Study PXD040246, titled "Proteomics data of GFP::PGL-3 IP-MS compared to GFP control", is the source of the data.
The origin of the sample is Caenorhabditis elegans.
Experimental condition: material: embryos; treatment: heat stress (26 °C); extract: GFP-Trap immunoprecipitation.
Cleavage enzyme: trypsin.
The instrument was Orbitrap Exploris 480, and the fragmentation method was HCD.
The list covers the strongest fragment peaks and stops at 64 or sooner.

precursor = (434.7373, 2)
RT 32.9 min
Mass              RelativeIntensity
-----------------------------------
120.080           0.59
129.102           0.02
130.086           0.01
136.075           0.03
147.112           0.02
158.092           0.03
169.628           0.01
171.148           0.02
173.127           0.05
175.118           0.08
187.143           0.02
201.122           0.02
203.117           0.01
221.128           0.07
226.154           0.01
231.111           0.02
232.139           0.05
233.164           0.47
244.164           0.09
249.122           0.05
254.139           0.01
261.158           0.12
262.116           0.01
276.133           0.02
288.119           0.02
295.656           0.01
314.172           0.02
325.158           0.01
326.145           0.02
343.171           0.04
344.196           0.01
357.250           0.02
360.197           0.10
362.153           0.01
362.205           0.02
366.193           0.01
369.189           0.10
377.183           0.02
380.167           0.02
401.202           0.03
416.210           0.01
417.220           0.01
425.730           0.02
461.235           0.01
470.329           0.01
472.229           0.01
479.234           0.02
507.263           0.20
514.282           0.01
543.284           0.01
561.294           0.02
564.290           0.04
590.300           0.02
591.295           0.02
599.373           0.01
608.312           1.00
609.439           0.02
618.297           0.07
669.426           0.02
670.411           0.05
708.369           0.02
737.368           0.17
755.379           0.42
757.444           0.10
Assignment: IFTFQGR
Probability correct: 0.99
Other candidates: none
Mods: none
Elemental formula: C41H61N11O10
Calculated mass: 867.4603 Da
Precursor mass error: -0.3 ppm
Species: Caenorhabditis elegans
Measured neutral mass: 867.460 Da
Order not fixed by the main ion series: none
Peak annotations:
ion	m/z
y1	175.118
y2	232.139
y3	360.197
y4	507.263
y4²⁺	254.139
y5	608.312
y6	755.379
b2	261.158
b3	362.205
y1-NH3	158.092
y3-NH3	343.171
y5-H2O	590.300
y5-H2O²⁺	295.656
y6-H2O	737.368
y6-H2O²⁺	369.189
b3-H2O	344.196
a2	233.164
p-H2O²⁺	425.730
int(FT-CO)	221.128
int(FT-H2O)	231.111
int(FT)	249.122
int(FQ)	276.133
int(TFQ)	377.183
Imm-F	120.080